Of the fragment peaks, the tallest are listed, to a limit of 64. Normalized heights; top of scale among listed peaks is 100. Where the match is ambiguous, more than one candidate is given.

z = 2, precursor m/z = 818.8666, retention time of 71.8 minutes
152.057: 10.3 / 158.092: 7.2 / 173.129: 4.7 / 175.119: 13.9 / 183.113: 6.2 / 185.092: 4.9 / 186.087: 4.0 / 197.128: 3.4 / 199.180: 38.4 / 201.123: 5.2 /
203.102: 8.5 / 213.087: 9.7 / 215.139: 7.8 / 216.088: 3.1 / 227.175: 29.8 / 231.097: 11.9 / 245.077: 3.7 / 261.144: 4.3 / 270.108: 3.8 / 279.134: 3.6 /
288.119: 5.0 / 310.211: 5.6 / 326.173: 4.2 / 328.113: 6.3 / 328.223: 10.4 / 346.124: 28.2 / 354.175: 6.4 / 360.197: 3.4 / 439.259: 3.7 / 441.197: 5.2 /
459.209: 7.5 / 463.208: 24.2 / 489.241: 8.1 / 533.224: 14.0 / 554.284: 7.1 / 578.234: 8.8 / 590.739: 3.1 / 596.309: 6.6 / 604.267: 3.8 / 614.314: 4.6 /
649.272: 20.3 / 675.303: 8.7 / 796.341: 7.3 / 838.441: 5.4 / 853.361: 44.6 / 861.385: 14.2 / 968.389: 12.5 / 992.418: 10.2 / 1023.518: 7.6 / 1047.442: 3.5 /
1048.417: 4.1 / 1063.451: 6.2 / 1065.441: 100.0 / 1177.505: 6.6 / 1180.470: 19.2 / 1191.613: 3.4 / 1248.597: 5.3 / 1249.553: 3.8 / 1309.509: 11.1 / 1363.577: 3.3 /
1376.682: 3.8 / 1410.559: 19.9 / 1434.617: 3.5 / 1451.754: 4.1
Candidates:
* ILTEDPDGFADC[Carbamidomethyl]QR - 99%
Mods: carbamidomethylation on C12; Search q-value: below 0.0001; Protein match: Cupin type-2 domain-containing protein (SPO2931, Q5LPB7); Protein positions: 99-112; Precursor neutral mass: 1635.719 Da
Annotation:
- 175.12: y1
- 463.21: y3
- 578.23: y4
- 649.27: y5
- 796.34: y6
- 853.36: y7
- 968.39: y8
- 1065.44: y9
- 533.22: y9 2+
- 1180.47: y10
- 590.74: y10 2+
- 1309.51: y11
- 1410.56: y12
- 227.18: b2
- 328.22: b3
- 158.09: y1-NH3
- 1048.42: y9-NH3
- 310.21: b3-H2O
- 439.26: b4-H2O
- 554.28: b5-H2O
- 199.18: a2
- 185.09: internal DP-CO
- 197.13: internal LT-H2O
- 203.10: internal TE-CO
- 213.09: internal DP
- 215.14: internal LT
- 231.10: internal TE
- 245.08: internal ED
- 270.11: internal PDG
- 328.11: internal DPD
- 346.12: internal TED
- 459.21: internal LTED
Probable second peptide in the scan: VTADANAMWADEANR, 2+, precursor 817.86. Ions: b2 201.12, y3 360.20, y4 489.24, y5 604.27, y6 675.30, y7 861.39, y8 992.42, y10 1177.51, y12 1363.58

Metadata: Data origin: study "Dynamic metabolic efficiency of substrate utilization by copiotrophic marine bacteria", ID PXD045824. The study covers Alteromonas macleodii and Ruegeria pomeroyi DSS-3. The sample: strain: DSS-3; material: cells; medium: glucose + acetate. The proteins were cleaved with trypsin. The measurements were made on Orbitrap Fusion.